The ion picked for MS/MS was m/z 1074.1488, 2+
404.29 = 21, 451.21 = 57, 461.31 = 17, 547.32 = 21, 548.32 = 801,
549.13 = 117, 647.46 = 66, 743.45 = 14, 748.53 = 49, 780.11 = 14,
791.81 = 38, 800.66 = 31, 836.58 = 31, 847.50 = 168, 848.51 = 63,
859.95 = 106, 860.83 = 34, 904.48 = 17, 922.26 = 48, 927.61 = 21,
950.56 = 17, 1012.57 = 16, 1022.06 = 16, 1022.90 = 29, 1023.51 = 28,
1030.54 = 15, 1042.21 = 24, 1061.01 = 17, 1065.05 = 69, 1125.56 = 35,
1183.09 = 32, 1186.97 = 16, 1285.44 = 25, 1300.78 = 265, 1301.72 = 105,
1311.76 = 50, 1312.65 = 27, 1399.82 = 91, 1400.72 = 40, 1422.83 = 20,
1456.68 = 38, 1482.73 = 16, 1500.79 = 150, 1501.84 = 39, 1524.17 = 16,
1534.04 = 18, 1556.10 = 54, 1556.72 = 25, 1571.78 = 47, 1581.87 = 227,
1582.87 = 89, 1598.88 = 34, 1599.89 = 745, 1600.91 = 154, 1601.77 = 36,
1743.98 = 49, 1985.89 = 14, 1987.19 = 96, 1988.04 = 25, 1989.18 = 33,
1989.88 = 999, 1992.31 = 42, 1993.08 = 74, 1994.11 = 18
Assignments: y1 +K[TMTpro] = 451.21, y2 +P = 548.32, y3 +V = 647.46, y4 +T = 748.53, y5 +V = 847.50, y7 +YD = 1125.56, y9 +GE = 1311.76, y10 +K[TMTpro] = 1743.98, b1 +[TMTpro]-V = 404.29, b2 +K[TMTpro] = 836.58, b6 = 1300.78, b7 +V = 1399.82, b8 +T = 1500.79, b9 +V = 1599.89, b9-H2O = 1581.87, parent-H2O^2+ = 1065.05, y2 isotope = 549.13, y5 isotope = 848.51, b6 isotope = 1301.72, y9 isotope = 1312.65, b7 isotope = 1400.72, b8 isotope = 1501.84, b9 isotope = 1600.91
Plausible peptides:
* [TMTpro]-VK[TMTpro]GEYDVTVPK[TMTpro] | confident
PTMs: a TMTpro tag on the N-terminus, a TMTpro tag on K2 and a TMTpro tag on K11
Molecular formula: C80[13C]21H166N16[15N]6O27
Monoisotopic mass: 2146.2819 Da
Precursor error: +0.5 ppm
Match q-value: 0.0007
Species: Homo sapiens
Precursor neutral mass: 2146.283 Da
Stretches of unproven order: G3-E4, Y5-D6

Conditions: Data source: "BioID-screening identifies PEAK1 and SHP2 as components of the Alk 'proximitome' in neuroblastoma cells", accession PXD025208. The biological source of the sample is Homo sapiens. Conditions of this sample: strain: neuroblastoma cell line expressing inducible ALK-BirA*; material: cells; extract: streptavidin pull-down of biotinylated proteins. Protease for the digest: trypsin. Recorded with CID fragmentation (instrument: Orbitrap Fusion Lumos). Fragment m/z values are accurate only to about 0.5.